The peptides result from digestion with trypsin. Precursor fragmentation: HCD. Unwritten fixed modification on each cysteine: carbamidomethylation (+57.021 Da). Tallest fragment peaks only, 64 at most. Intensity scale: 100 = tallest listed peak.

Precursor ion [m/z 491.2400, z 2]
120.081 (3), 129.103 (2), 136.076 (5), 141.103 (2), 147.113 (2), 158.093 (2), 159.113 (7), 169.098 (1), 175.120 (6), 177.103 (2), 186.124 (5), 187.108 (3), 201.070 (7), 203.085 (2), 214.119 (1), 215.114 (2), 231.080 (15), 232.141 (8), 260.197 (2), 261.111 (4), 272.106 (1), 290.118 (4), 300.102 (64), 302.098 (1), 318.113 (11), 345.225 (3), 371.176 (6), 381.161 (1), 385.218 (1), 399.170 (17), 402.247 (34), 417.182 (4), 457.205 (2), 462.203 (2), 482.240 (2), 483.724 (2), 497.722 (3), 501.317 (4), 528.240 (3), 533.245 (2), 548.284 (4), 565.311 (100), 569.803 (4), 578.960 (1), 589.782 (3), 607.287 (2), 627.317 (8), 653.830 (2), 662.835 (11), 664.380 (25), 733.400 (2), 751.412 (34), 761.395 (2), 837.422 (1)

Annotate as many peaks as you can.
136.08 = imm Y, 158.09 = y1-17, 159.11 = internal SV-28, 169.10 = internal SV-18, 175.12 = y1, 187.11 = internal SV, 203.09 = a2, 215.11 = y2-17, 231.08 = b2, 232.14 = y2, 290.12 = a3, 300.10 = b3-18, 318.11 = b3, 345.23 = y3, 385.22 = y4-17, 399.17 = b4-18, 402.25 = y4, 417.18 = b4, 482.24 = precursor-18(2+), 548.28 = y5-17, 565.31 = y5, 664.38 = y6, 733.40 = y7-18, 751.41 = y7

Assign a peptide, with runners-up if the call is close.
[+42.0106]-GMSVYGLGR, fairly confident, 90%

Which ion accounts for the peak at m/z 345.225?
Peak at m/z 345.225, assigned y3: the last 3 residues (LGR), charge 1+.

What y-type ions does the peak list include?
y1, y2, y3, y4, y5, y6 and y7.